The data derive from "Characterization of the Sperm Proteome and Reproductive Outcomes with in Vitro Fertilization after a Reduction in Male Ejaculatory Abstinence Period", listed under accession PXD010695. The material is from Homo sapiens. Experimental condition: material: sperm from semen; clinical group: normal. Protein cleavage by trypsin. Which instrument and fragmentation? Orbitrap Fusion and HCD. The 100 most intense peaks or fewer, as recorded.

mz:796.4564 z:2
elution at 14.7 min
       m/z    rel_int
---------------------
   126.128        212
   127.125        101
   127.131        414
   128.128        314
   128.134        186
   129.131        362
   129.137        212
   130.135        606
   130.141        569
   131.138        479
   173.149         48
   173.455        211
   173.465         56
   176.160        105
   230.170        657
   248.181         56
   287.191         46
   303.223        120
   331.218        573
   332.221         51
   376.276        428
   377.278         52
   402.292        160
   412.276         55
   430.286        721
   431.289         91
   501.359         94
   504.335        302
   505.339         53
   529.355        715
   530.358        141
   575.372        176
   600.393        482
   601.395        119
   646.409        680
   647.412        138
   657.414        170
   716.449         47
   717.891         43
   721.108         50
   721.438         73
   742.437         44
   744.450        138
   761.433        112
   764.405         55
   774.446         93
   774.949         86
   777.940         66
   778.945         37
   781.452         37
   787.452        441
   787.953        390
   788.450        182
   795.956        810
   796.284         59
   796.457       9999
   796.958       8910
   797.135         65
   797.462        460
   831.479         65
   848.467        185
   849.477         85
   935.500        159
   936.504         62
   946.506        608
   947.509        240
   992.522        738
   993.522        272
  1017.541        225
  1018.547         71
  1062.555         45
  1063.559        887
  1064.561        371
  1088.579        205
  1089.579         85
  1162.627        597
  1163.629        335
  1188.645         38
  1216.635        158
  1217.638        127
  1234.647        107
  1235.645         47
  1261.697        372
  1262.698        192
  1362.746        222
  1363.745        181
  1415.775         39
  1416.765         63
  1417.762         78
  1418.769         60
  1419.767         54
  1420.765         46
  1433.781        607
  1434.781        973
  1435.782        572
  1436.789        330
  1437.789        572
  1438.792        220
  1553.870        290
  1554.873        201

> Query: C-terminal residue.
It is lysine (K).

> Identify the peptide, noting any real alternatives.
#1 [TMT6plex]-TVVAGSSDAAQK[TMT6plex] [0.99]

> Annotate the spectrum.
796.46 prec++, 796.96 prec++ M+1, 1063.56 y9, 992.52 y8, 430.29 b2, 529.36 b3, 646.41 y4, 230.17 intact tag, 946.51 b8, 130.14 reporter ion, 1162.63 y10, 331.22 b1, 130.14 reporter ion, 600.39 b4, 131.14 reporter ion, 797.46 prec++ M+2, 787.45 prec-H2O++, 376.28 y1, 127.13 reporter ion, 787.95 prec-H2O++ M+1, 1261.70 y11, 1064.56 y9 M+1, 129.13 reporter ion, 1163.63 y10 M+1, 128.13 reporter ion, 504.34 y2, 993.52 y8 M+1, 947.51 b8 M+1, 1017.54 b9, 126.13 reporter ion, 129.14 reporter ion, 1088.58 b10, 1262.70 y11 M+1, 128.13 reporter ion, 848.47 y6, 788.45 prec-H2O++ M+2, 575.37 y3, 657.41 b5, 402.29 a2, 935.50 y7, 1216.64 b11, 530.36 b3 M+1, 744.45 b6, 647.41 y4 M+1, 1217.64 b11 M+1, 303.22 a1, 601.40 b4 M+1, 761.43 y5, 127.13 reporter ion, 501.36 a3, 431.29 b2 M+1, 1089.58 b10 M+1, 849.48 y6 M+1, 1018.55 b9 M+1, 831.48 b7, 936.50 y7 M+1, 412.28 b2-H2O, 505.34 y2 M+1, 377.28 y1 M+1, 332.22 b1 M+1, 716.45 a6, 1188.65 a11